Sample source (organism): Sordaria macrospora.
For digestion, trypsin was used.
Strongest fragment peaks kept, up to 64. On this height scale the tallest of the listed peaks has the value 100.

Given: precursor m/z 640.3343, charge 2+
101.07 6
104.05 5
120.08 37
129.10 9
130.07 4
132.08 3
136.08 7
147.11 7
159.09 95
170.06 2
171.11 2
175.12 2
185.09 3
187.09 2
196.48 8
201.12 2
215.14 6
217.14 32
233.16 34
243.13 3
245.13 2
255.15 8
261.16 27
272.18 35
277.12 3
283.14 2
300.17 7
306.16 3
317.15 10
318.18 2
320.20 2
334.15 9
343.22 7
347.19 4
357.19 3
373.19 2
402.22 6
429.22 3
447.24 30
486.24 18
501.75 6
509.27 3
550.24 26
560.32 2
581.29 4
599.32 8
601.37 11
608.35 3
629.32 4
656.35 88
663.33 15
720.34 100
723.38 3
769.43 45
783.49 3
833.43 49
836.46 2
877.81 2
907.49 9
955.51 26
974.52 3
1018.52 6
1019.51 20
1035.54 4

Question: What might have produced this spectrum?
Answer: LFWIGLGNM(+15.99)GR (99%)

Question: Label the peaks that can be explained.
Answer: imm M 104.05 | imm F 120.08 | imm W 159.09 | int IG 171.11 | y1 175.12 | a2 233.16 | b2 261.16 | int WI-CO 272.18 | int WI 300.17 | int FW-CO 306.16 | int FW 334.15 | int WIG 357.19 | b3-H2O 429.22 | b3 447.24 | y5-CH4SO 486.24 | y9-NH3++ 501.75 | y5 550.24 | b4 560.32 | y6-CH4SO 599.32 | y7-CH4SO 656.35 | y6 663.33 | y7 720.34 | b7-H2O 769.43 | y8 833.43 | y9-CH4SO 955.51 | y9 1019.51

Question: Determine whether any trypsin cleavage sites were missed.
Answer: No missed sites.

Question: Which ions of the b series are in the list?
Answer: b2, b3 and b4.

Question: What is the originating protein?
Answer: Uncharacterized protein (SMACR_00871, A0A8S9A7H8), residues 5 to 15.

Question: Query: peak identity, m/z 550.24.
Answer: What appears at m/z 550.24 is y5, namely the last 5 residues (GNMGR), charge 1+.